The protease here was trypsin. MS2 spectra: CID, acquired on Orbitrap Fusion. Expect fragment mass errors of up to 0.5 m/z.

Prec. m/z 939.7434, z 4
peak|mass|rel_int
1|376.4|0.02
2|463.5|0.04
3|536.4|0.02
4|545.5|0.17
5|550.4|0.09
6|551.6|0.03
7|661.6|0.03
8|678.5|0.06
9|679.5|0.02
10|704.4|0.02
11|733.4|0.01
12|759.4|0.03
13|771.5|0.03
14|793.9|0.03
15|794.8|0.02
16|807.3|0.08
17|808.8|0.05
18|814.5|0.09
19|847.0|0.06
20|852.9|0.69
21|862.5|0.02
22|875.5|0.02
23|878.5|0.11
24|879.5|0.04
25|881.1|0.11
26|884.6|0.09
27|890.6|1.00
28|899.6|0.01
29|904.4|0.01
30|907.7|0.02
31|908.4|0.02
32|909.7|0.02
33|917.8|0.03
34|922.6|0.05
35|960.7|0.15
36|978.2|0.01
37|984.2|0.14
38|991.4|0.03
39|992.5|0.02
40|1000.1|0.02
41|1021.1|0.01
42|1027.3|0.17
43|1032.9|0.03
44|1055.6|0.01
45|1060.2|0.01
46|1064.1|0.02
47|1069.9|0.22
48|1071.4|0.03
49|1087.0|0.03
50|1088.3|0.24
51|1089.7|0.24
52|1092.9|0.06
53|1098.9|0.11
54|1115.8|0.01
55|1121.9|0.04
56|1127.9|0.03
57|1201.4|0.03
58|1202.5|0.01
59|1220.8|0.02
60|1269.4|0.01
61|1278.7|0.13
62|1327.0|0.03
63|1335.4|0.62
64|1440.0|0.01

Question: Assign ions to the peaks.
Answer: [(376.4, "y(1)"), (463.5, "y(2)"), (545.5, "b(3)"), (550.4, "y(3)"), (551.6, "y(3) iso1"), (678.5, "y(4)"), (679.5, "y(4) iso1"), (759.4, "b(5)"), (793.9, "b(11)^2+"), (807.3, "y(5)"), (814.5, "b(18)^3+"), (878.5, "y(6)"), (879.5, "y(6) iso1"), (881.1, "y(19)^3+"), (960.7, "b(22)^3+"), (984.2, "b(23)^3+"), (1027.3, "b(24)^3+ or b(8)-H2O"), (1069.9, "b(25)^3+"), (1088.3, "y(8)"), (1098.9, "b(16)^2+ or b(26)^3+")]

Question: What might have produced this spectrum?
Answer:
* [TMT6plex]-LSDVDANTAIK[TMT6plex]HEEQSNEDIPIAEQSSK[TMT6plex] [very strong]